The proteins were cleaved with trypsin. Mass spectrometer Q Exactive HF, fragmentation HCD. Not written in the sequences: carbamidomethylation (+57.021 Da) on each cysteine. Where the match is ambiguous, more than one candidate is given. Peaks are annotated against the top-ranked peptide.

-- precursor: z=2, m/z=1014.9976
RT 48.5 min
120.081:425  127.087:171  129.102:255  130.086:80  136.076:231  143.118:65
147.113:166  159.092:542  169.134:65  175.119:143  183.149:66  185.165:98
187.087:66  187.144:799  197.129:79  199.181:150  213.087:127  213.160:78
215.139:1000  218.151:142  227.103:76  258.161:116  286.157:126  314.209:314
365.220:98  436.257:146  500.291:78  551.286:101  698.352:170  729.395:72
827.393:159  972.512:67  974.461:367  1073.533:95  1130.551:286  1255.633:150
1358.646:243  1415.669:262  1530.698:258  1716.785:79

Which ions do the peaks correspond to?
mz,ion
120.081,immonium F
129.102,y(1)-H2O
130.086,y(1)-NH3
147.113,y(1)
159.092,immonium W
185.165,int. IV-CO
187.144,a(2)
197.129,b(2)-H2O
213.160,int. IV
215.139,b(2)
218.151,y(2)
258.161,int. VW-CO
286.157,int. VW
314.209,b(3)
365.220,y(3)
436.257,y(4)
500.291,b(4)
551.286,y(5)
698.352,y(6)
827.393,y(7)
974.461,y(8)
1073.533,y(9)
1130.551,y(10)
1358.646,y(12)
1415.669,y(13)

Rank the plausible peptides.
TIVWNGPMGVFEFDAFAK
Confidence: 99%